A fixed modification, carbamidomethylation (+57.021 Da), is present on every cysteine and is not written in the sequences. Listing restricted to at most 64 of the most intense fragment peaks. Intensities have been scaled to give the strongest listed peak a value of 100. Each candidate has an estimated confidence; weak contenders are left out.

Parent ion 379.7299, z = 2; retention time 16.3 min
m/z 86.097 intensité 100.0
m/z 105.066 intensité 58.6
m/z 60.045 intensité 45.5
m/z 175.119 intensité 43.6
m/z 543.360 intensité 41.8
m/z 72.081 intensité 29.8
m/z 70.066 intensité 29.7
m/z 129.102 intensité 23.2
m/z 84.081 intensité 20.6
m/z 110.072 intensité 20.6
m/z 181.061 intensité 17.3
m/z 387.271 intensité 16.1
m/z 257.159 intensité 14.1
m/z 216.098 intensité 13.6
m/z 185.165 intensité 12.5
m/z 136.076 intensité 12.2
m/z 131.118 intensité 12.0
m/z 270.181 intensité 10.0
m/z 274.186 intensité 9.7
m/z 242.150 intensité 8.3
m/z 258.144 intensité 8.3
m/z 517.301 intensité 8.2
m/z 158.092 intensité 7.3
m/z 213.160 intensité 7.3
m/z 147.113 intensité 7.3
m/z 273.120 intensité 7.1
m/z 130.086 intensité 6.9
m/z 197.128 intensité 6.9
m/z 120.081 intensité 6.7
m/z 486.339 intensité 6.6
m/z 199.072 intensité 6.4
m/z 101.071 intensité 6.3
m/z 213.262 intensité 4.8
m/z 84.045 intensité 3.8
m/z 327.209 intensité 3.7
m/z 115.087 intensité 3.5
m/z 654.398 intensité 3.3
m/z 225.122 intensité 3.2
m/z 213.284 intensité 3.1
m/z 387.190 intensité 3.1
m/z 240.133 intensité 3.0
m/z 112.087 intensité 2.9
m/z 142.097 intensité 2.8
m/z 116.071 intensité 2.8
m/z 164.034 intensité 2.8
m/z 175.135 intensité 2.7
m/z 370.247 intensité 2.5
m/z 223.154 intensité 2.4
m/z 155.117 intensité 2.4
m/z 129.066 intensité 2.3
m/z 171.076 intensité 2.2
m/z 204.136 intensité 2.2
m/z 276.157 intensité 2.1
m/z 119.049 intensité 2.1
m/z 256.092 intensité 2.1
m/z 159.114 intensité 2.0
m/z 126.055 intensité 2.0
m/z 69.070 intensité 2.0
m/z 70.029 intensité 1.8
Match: SQGVIVR (confidence 0.98)
Calculated monoisotopic mass: 757.4446 Da
Mass error: +0.8 ppm
Matched intensity: 56%
Cleavages seen: 5 of 6
Explained peaks: y1 175.119; y2 274.186; y3 387.271; y4 486.339; y5 543.360; b2 216.098; b3 273.120; y1-NH3 158.092; y2-NH3 257.159; y3-NH3 370.247; y6-NH3 654.398; b2-NH3 199.072; b3-NH3 256.092; a1 60.045; internal-VI-CO 185.165; internal-VI 213.160; internal-GVI 270.181; imm V 72.081; imm Q-NH3 84.045; imm L/I 86.097; imm Q 101.071; imm R-NH3 112.087

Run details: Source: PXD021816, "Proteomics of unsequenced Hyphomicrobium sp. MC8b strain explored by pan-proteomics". Sample origin: Hyphomicrobium sp. MC8b. Sample conditions: strain: MC8b; material: cells; medium: mineral minimal medium; time: exponential phase; genome: PRJEB40967. Enzymatic digestion was performed using trypsin. Acquired on Q Exactive HF.